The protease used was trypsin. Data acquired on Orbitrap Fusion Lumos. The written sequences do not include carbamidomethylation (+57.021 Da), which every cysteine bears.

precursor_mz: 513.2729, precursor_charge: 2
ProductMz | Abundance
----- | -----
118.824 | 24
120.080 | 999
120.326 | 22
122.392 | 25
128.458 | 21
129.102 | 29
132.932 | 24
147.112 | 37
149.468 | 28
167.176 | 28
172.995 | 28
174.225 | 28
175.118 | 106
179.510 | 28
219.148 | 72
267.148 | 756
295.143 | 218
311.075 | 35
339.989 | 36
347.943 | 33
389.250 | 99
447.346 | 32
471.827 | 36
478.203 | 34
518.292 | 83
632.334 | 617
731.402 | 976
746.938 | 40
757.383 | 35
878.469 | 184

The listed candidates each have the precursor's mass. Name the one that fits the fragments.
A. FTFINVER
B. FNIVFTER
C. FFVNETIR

Option C.

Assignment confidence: confident
Peak assignments:
immonium F: 120.080
y1: 175.118
a2: 267.148
b2: 295.143
y3: 389.250
y4: 518.292
y5: 632.334
y6: 731.402
y7: 878.469